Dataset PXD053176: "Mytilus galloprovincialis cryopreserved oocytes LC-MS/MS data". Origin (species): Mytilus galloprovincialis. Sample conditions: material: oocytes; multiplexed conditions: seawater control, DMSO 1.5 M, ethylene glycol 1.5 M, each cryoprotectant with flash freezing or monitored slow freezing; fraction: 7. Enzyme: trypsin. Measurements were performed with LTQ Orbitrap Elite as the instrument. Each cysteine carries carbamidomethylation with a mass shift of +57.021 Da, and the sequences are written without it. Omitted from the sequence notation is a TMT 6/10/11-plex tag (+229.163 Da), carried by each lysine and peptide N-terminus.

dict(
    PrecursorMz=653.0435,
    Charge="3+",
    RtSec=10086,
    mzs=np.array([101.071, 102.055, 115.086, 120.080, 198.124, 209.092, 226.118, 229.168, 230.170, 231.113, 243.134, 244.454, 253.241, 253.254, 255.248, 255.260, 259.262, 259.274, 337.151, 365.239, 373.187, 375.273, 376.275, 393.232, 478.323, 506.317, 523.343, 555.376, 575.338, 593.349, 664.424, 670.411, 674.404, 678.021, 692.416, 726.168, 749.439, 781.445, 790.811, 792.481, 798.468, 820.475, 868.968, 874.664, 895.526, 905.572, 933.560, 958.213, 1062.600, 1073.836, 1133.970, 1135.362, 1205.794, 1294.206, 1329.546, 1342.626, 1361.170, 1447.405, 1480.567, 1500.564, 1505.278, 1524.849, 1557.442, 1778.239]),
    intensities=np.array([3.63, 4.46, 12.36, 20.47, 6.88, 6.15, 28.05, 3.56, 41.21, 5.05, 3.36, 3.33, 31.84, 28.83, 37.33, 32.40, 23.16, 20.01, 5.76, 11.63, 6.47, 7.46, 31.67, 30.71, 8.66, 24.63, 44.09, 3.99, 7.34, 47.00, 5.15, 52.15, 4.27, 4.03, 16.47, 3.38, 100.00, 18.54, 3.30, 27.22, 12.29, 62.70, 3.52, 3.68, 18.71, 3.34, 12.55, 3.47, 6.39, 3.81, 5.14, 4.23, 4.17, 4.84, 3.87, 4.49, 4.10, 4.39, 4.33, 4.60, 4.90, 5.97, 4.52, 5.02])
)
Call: YISVGALEPQFFK
Conf.: 99%
PTMs: only the fixed ones
Theoretical neutral mass: 1956.1126 Da
Intensity explained: 68%
Bond coverage: 12 of 12
From protein: Alpha-methylacyl-CoA racemase (MGAL_10B032004, A0A8B6HEJ4)
Location: 231-243
Annotated peaks: b5 at 749.439, b6 at 820.475, y3 at 670.411, b3 at 593.349, y2 at 523.343, intact tag at 230.170, y1 at 376.275, b1 at 393.232, internal PQ at 226.118, a6 at 792.481, b2 at 506.317, immonium F at 120.080, y5 at 895.526, y4-17 at 781.445, b4 at 692.416, b7 at 933.560, y4 at 798.468, a1 at 365.239, a2 at 478.323, b3-18 at 575.338, internal PQ-28 at 198.124, internal PQF at 373.187, b8 at 1062.600, a4 at 664.424, immonium E at 102.055, b4-18 at 674.404, immonium Q at 101.071, internal LE at 243.134